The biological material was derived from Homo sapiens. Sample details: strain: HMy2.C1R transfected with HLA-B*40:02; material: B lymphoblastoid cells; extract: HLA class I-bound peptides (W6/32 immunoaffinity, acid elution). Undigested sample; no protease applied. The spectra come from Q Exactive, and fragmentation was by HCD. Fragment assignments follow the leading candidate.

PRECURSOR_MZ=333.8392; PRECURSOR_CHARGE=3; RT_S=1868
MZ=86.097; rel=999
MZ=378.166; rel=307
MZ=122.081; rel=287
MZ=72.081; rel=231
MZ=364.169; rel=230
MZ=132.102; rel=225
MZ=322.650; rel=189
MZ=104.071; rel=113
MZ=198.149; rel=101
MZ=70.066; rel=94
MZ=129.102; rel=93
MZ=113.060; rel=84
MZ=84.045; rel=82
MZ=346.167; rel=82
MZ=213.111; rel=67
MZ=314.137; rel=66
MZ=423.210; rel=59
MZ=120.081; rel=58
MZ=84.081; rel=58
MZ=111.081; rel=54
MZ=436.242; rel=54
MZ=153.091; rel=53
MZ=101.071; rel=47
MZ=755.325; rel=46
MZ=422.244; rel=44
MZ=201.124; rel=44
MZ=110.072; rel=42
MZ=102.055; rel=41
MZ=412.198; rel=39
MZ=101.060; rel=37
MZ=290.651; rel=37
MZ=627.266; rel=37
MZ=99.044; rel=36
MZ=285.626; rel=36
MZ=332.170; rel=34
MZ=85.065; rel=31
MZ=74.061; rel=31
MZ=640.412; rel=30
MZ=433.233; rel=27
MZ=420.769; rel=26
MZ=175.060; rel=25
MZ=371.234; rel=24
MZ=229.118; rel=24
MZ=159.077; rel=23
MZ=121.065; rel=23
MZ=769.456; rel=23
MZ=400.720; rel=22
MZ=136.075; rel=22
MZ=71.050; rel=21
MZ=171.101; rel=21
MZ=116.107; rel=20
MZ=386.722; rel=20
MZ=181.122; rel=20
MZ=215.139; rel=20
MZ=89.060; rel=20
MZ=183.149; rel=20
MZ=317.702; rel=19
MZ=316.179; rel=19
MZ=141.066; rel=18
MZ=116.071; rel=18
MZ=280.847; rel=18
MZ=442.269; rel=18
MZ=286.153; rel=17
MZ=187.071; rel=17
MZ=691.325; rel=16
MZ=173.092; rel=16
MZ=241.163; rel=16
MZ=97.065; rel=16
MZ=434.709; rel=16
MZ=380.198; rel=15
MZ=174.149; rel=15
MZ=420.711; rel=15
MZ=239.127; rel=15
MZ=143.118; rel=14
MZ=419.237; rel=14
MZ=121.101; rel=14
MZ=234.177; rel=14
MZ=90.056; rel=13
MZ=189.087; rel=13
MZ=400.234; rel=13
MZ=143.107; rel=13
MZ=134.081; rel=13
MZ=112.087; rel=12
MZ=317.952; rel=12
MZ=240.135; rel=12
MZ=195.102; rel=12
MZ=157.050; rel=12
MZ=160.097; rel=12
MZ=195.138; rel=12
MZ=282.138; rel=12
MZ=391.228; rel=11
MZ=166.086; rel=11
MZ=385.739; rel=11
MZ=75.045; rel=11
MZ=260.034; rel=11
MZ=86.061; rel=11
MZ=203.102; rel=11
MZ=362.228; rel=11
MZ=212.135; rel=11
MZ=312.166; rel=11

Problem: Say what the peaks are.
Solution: 84.045 (immonium E-18); 86.097 (immonium L/I); 101.071 (immonium Q); 102.055 (immonium E); 110.072 (immonium H); 112.087 (immonium R-17); 132.102 (y1); 203.102 (b3-18^2); 285.626 (b4^2); 286.153 (b2); 314.137 (b5^2); 378.166 (b6^2); 423.210 (b3); 434.709 (b7^2); 627.266 (b5); 691.325 (b6-64); 755.325 (b6)

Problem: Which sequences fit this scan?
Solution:
1. REHM[+15.9949]GQLL (prob. 0.99)

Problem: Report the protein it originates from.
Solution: Eukaryotic translation initiation factor 4 gamma 1 (EIF4G1, Q04637), residues 1294 to 1301.

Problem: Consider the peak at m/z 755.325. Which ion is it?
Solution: The peak at m/z 755.325 is b6: the first 6 residues (REHMGQ), charge 1+.

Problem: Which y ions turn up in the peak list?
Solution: y1.